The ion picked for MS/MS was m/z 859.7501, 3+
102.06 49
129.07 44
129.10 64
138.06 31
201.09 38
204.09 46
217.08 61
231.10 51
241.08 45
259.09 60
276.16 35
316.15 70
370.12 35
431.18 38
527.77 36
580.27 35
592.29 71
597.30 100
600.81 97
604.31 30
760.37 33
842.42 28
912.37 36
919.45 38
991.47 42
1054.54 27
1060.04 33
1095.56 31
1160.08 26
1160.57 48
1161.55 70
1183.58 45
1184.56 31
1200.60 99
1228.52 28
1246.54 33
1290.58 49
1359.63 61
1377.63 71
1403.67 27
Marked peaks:
597.30	y6
760.37	y7 +Y
1200.60	y11
600.81	y11^2
1060.04	y20^2
1095.56	y21^2 +A
1160.08	y22^2 +E
259.09	b2 +EE
912.37	b8
1377.63	b13
129.07	y1-H2O
580.27	y6-NH3
1183.58	y11-NH3
592.29	y11-NH3^2
241.08	b2-H2O
370.12	b3-H2O
1246.54	b12-H2O
1359.63	b13-H2O
102.06	a1
231.10	a2
201.09	internal EA
431.18	internal EEAT
604.31	internal PSQKY
Candidates, best first: {"EEEATNTHPPASLPSQKYPGPQAE-[-0.9840]": "90%"}
Elemental formula: C111H169N31O40; Calculated mass: 2576.2143 Da; Error: +5.5 ppm; Intensity explained: 61%; Cleavages seen: 7 of 23; Protein: Chromogranin-A (CHGA, P10645); Protein's organism: Homo sapiens; Precursor neutral mass: 2576.228 Da; Order not shown by the fragments: T5-H8, P9-L13, P14-K17, P19-E24

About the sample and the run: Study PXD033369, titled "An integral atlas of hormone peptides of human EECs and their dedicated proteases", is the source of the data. Source species: Homo sapiens. Sample details: genotype: wild type. Proteolytic digestion was not part of the sample preparation. Spectra were acquired on Orbitrap Exploris 480.